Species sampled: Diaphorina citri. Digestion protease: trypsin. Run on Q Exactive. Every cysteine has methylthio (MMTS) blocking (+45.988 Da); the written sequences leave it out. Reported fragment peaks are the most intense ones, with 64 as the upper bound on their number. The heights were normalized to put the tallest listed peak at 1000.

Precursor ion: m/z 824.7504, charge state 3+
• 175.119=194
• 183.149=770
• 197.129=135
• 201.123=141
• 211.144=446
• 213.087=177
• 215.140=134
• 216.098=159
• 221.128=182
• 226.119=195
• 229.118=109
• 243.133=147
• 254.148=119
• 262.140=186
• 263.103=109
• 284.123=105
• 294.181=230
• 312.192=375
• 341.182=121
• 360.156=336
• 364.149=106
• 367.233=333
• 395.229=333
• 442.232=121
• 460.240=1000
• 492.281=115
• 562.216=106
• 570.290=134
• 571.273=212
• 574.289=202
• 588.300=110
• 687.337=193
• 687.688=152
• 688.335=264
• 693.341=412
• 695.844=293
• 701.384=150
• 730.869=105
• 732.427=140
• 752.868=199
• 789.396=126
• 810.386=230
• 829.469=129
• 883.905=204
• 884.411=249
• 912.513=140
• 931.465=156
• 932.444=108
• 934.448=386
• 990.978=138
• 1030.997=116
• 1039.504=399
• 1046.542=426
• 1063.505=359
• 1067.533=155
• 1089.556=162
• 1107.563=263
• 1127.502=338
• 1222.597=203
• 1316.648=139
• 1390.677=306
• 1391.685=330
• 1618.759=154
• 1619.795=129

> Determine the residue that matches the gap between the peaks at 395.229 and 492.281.
gap=97.052; residue=proline (P); residue mass=97.053

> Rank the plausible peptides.
[Gln->pyro-Glu]-QGLLPLTFDNPADYDKIQPTDK
Assignment confidence: confident, 99%

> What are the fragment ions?
y2 262.140 | y4 460.240 | y5 588.300 | y6 701.384 | y7 829.469 | y9 1107.563 | y10 1222.597 | y12 1390.677 | y12++ 695.844 | y13++ 752.868 | y14++ 810.386 | y15++ 883.905 | y16++ 934.448 | y17++ 990.978 | y18++ 1039.504 | b4 395.229 | b5 492.281 | y4-H2O 442.232 | y5-H2O 570.290 | y5-NH3 571.273 | y9-H2O 1089.556 | y12-NH3++ 687.337 | y18-NH3++ 1030.997 | b19-H2O++ 1046.542 | a3 254.148 | a4 367.233 | internal LP-CO 183.149 | internal LT-H2O 197.129 | internal LP 211.144 | internal LT 215.140 | internal QP 226.119 | internal FD 263.103 | internal PAD 284.123 | internal PLT-H2O 294.181 | internal PLT 312.192 | internal TFD 364.149 | internal PADYD 562.216 | internal PLTFD 574.289 | internal PLTFDN 688.335 | y15++ isotope 884.411 | y12 isotope 1391.685

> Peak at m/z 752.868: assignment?
Ion y13++ is the peak at m/z 752.868: the last 13 residues (NPADYDKIQPTDK), charge 2+.

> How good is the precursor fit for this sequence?
A theoretical m/z of 824.7480 puts the error at +3.0 ppm.

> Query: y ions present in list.
y2, y4, y5, y6, y7, y9, y10, y12, y13, y14, y15, y16, y17 and y18.